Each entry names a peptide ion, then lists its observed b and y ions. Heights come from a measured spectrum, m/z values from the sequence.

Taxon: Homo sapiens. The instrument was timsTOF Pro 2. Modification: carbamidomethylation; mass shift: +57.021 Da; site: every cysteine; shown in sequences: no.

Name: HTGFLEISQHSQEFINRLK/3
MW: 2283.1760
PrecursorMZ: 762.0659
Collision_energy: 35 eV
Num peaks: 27
239.114 570 b(2)
416.298 442 y(3)
443.204 738 b(4)
530.341 704 y(4)
556.288 490 b(5)
575.786 657 b(10)^2+
619.302 758 b(11)^2+
636.346 630 y(10)^2+
643.425 463 y(5)
683.331 691 b(12)^2+
685.330 979 b(6)
747.852 623 b(13)^2+
790.493 422 y(6)
798.414 999 b(7)
800.434 597 y(13)^2+
864.955 583 y(14)^2+
919.536 342 y(7)
921.497 375 y(15)^2+
1013.505 845 b(9)
1023.542 999 y(17)^2+
1047.595 550 y(8)
1069.542 623 b(18)^2+
1074.066 442 y(18)^2+
1134.627 490 y(9)
1271.686 67 y(10)
1399.744 503 y(11)
1486.776 570 y(12)

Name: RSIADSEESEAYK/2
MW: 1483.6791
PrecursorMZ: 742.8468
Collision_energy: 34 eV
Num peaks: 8
310.176 759 y(2)
510.256 654 y(4)
543.289 999 b(5)
597.288 774 y(5)
942.405 579 y(8)
1104.480 924 b(10)
1175.517 488 b(11)
1338.581 353 b(12)

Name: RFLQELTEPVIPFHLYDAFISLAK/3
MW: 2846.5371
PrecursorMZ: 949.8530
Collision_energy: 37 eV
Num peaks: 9
418.266 956 y(4)
761.409 680 y(13)^2+
787.446 422 b(6)
817.951 999 y(14)^2+
888.494 198 b(7)
992.538 474 b(16)^2+
1017.536 629 b(8)
1027.546 310 y(9)
1085.570 818 b(18)^2+

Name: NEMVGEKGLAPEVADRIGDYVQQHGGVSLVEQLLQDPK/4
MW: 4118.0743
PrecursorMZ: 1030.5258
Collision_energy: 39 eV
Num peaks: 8
375.133 432 b(3)
600.335 398 y(5)
635.356 694 y(11)^2+
905.462 457 b(17)^2+
991.486 999 b(19)^2+
1126.556 906 b(11)
1269.705 491 y(11)
1376.161 652 b(26)^2+

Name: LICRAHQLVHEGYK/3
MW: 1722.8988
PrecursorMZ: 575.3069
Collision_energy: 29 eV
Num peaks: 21
307.676 602 b(5)^2+
367.198 596 y(3)
376.205 970 b(6)^2+
440.235 543 b(7)^2+
487.259 871 y(8)^2+
496.240 450 y(4)
496.777 660 b(8)^2+
546.311 391 b(9)^2+
591.307 905 y(10)^2+
614.344 461 b(5)
633.299 456 y(5)
679.362 631 b(11)^2+
707.872 573 b(12)^2+
732.367 397 y(6)
749.373 999 y(12)^2+
751.403 275 b(6)
805.915 526 y(13)^2+
845.452 205 y(7)
973.510 438 y(8)
992.546 415 b(8)
1091.614 117 b(9)

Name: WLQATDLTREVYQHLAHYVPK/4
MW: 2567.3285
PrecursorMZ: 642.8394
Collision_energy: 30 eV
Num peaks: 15
244.166 810 y(2)
300.171 712 b(2)
428.229 649 b(3)
628.333 534 y(10)^2+
643.356 999 y(5)
714.393 568 y(6)
715.341 643 b(6)
820.439 488 y(13)^2+
827.477 385 y(7)
871.436 385 b(14)^2+
929.473 678 b(8)
964.536 195 y(8)
1035.542 821 y(17)^2+
1071.061 522 y(18)^2+
1255.658 155 y(10)

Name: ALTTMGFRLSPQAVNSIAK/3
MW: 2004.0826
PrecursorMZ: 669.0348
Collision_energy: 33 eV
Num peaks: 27
387.224 149 b(4)
418.266 172 y(4)
464.267 308 y(9)^2+
507.783 144 y(10)^2+
518.264 107 b(5)
532.309 203 y(5)
588.316 171 b(11)^2+
631.377 85 y(6)
642.375 80 y(12)^2+
702.414 144 y(7)
715.909 334 y(13)^2+
744.420 370 y(14)^2+
794.419 269 b(15)^2+
809.940 290 y(15)^2+
830.473 110 y(8)
837.935 146 b(16)^2+
860.464 252 y(16)^2+
878.455 89 b(8)
894.477 206 b(17)^2+
910.988 999 y(17)^2+
927.526 188 y(9)
967.530 103 y(18)^2+
991.539 98 b(9)
1014.558 121 y(10)
1078.571 37 b(10)
1127.642 44 y(11)
1303.683 124 b(12)

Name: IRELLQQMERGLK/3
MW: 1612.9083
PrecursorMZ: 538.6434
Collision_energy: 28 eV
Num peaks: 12
317.218 345 y(3)
431.234 418 y(7)^2+
473.319 457 y(4)
512.319 283 b(4)
602.362 999 y(5)
625.403 244 b(5)
677.867 484 b(11)^2+
733.403 426 y(6)
734.409 670 b(12)^2+
753.462 260 b(6)
861.461 360 y(7)
881.520 534 b(7)

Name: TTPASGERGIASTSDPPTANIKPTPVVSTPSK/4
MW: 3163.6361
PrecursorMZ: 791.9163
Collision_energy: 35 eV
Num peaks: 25
203.103 367 b(2)
331.198 163 y(3)
458.225 455 b(5)
515.246 418 b(6)
519.277 409 y(5)
521.270 339 b(11)^2+
564.786 479 b(12)^2+
570.835 125 y(11)^2+
618.346 390 y(6)
716.339 716 b(15)^2+
770.441 618 y(15)^2+
814.467 293 y(8)
818.967 525 y(16)^2+
867.493 999 y(17)^2+
925.007 516 y(18)^2+
968.523 321 y(19)^2+
1012.567 530 y(10)
1012.998 256 b(21)^2+
1019.047 455 y(20)^2+
1041.532 325 b(11)
1062.563 488 y(21)^2+
1098.081 228 y(22)^2+
1140.662 251 y(11)
1229.612 153 b(13)
1431.671 386 b(15)

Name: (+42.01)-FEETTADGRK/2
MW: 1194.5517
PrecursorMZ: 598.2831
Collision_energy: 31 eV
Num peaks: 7
360.235 572 y(3)
475.262 683 y(4)
546.299 999 y(5)
647.347 495 y(6)
748.395 802 y(7)
877.437 444 y(8)
1006.480 350 y(9)

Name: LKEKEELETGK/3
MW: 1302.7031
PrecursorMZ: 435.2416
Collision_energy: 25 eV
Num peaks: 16
305.182 813 y(3)
371.229 442 b(3)
403.201 429 y(7)^2+
434.225 608 y(4)
467.248 935 y(8)^2+
499.324 391 b(4)
500.271 282 b(8)^2+
531.769 711 y(9)^2+
547.309 737 y(5)
595.817 999 y(10)^2+
676.351 788 y(6)
757.409 320 b(6)
805.394 570 y(7)
933.489 788 y(8)
999.536 301 b(8)
1062.531 346 y(9)

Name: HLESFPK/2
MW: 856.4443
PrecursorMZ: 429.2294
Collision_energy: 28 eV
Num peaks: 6
244.166 999 y(2)
380.193 525 b(3)
467.225 841 b(4)
478.266 417 y(4)
614.293 625 b(5)
720.393 539 y(6)

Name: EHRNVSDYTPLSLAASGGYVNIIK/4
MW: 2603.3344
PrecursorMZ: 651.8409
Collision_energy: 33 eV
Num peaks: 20
487.324 201 y(4)
501.225 87 b(8)^2+
537.253 196 b(4)
551.749 999 b(9)^2+
600.276 461 b(10)^2+
656.818 488 b(11)^2+
700.334 470 b(12)^2+
749.456 287 y(6)
756.876 502 b(13)^2+
792.394 401 b(14)^2+
806.477 333 y(7)
838.380 306 b(7)
863.499 278 y(8)
941.501 438 y(18)^2+
950.531 338 y(9)
1001.444 410 b(8)
1021.568 310 y(10)
1092.605 260 y(11)
1102.491 164 b(9)
1205.689 255 y(12)